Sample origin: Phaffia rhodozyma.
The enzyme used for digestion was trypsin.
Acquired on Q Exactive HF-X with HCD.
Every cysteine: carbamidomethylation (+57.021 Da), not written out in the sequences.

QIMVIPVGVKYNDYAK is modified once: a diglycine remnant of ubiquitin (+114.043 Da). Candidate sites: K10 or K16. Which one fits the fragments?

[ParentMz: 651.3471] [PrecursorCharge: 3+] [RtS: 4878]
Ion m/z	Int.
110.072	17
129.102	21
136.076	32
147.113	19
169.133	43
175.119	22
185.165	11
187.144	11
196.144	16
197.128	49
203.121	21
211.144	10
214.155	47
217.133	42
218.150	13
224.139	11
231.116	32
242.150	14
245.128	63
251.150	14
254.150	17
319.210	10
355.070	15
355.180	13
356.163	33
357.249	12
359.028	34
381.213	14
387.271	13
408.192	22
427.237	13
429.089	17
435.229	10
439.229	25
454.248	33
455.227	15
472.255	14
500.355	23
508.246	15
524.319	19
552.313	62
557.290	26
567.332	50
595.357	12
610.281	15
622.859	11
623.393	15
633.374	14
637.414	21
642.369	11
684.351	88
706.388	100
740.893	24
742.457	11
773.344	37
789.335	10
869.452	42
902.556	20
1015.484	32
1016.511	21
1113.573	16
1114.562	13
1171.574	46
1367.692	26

With the modification at K10, the peptide reads QIMVIPVGVK[GG]YNDYAK. For y1 at 147.113, y3 at 381.213 and y6 at 773.344, K10 gives a match and placement on K16 gives none.

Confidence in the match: almost certain, 99%
Annotated peaks: y11^2 684.351; b5-18 567.332; a2 214.155; y9 1171.574; y6 773.344; b4-18 454.248; b3-17 356.163; imm(Y) 136.076; y7 1015.484; y11 1367.692; y12^2 740.893; y1-18 129.102; y1 147.113; internal PVG 254.150; y5 610.281; y7^2 508.246; b4-17 455.227; b4 472.255; y3 381.213; b2 242.150; b3-18 355.180; y8 1114.562; y2 218.150; internal PVGVK[GG] 595.357; b2-18 224.139